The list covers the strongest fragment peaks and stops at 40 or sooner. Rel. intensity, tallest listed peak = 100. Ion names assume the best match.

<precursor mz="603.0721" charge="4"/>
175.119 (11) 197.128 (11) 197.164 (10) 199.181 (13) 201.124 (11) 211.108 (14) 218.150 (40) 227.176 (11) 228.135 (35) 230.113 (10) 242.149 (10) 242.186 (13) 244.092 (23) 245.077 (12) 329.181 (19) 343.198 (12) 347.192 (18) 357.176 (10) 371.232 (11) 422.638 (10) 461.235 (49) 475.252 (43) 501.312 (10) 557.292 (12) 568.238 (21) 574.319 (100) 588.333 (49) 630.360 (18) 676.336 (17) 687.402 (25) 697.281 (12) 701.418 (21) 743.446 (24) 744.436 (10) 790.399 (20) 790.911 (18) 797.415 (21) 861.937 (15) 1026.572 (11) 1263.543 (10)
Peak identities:
y2 218.150
y3 347.192
y4 461.235
y5 574.319
y6 687.402
b2 242.186
b3 371.232
b5 557.292
b14^2 790.399
b15^2 861.937
y2-17 201.124
y3-18 329.181
y14-18^2 797.415
internal LL-28 199.181
internal LL 227.176
internal LN 228.135
internal QT 230.113
internal LQ 242.149
internal NE 244.092
internal LQT 343.198
internal LNE 357.176
Sequence: KLEGELQTLHSDLDE(+14.02)LLNEAK (confidence 25%); else KLEGELQTLHSDLD(+14.02)ELLNEAK (confidence 5%)
The doubt is over which residue is modified.

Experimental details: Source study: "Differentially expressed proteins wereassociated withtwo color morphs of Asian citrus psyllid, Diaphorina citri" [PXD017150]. Organism: Diaphorina citri. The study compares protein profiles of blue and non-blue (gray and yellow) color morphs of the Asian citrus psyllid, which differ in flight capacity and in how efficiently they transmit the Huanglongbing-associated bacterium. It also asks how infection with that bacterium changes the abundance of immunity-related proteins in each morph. Whole psyllids cryoground, TCA/acetone precipitation, urea/TEAB resuspension, DTT reduction, MMTS alkylation, trypsin digestion, MCX SPE cleanup; LC-MS/MS on a Q Exactive. The digest was prepared with trypsin. For these measurements the instrument was Q Exactive.